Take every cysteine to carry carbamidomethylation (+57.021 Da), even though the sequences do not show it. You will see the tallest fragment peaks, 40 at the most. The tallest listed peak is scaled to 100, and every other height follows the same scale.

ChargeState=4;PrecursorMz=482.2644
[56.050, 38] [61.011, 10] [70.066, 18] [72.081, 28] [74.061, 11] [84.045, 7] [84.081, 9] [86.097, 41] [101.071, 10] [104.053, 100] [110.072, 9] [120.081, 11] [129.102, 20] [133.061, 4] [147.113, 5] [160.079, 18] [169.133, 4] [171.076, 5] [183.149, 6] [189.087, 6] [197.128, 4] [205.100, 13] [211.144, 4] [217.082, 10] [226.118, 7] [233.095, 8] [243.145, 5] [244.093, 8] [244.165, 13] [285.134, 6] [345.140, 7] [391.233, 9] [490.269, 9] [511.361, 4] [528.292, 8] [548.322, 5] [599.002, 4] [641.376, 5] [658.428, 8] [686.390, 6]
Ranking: {"MTDQINKPIMLIHFPK": "99%"}
Elemental formula: C88H144N22O22S2
Precursor mass error: +0.9 ppm
Order taken from the database: D3-K7, P8-L11
Peak assignments: [(70.07, "immonium P"), (74.06, "y(1)++"), (84.05, "immonium Q-NH3"), (84.08, "immonium K-NH3"), (86.10, "immonium L/I"), (101.07, "immonium Q"), (104.05, "immonium M"), (110.07, "immonium H"), (120.08, "immonium F"), (129.10, "y(1)-H2O"), (147.11, "y(1)"), (183.15, "int PI-CO"), (189.09, "int TD-CO"), (205.10, "a(2)"), (211.14, "int PI"), (217.08, "int TD"), (233.10, "b(2)"), (243.15, "int NK"), (244.09, "int DQ"), (244.17, "y(2)"), (285.13, "int HF"), (345.14, "int TDQ"), (391.23, "y(3)"), (528.29, "y(4)"), (548.32, "y(9)++"), (599.00, "y(15)+++"), (641.38, "y(5)")]

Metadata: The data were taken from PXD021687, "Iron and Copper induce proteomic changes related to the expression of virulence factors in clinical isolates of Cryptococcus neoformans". Species of origin: Cryptococcus neoformans VNI. Sample conditions: strain: clinical isolate 2807 (VNI); material: cytoplasmic protein extract of yeast cells; medium: minimal medium. Protease used: trypsin. Note that the instrument was Q Exactive HF.